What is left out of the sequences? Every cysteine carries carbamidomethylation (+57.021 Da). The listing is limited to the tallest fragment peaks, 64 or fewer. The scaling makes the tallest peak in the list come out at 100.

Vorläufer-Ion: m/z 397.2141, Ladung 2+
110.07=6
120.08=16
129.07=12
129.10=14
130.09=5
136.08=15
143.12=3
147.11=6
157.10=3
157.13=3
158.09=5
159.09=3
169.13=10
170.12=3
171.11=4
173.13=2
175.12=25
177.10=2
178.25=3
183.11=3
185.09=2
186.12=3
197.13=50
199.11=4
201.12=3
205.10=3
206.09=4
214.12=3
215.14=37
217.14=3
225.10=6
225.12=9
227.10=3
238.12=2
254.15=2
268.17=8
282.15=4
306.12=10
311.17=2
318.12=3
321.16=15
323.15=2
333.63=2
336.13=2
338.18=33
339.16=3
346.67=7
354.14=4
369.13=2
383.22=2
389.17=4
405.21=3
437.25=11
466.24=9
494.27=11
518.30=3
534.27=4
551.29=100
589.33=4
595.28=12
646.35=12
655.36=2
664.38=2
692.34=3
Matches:
1. EIGGVYR: 99%
Mods: none; Chemical formula: C35H56N10O11; Cleavages seen: 6 of 6; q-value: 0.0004; Source protein: Uncharacterized protein (Moth_0356, Q2RLJ9); Measured neutral mass: 792.414 Da
Peak assignments: 129.10: int. GV-CO, 136.08: immonium Y, 143.12: int. IG-CO, 157.10: int. GV, 158.09: y1-NH3, 171.11: int. IG, 175.12: y1, 214.12: int. GGV, 215.14: a2, 225.12: b2-H2O, 282.15: b3-H2O, 321.16: y2-NH3, 338.18: y2, 437.25: y3, 494.27: y4, 534.27: y5-NH3, 551.29: y5, 664.38: y6

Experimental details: The sample was obtained from Moorella thermoacetica ATCC 39073. The sample: strain: ATCC 39073. Protease for the digest: trypsin. The instrument was Orbitrap Fusion Lumos, and the fragmentation method was HCD.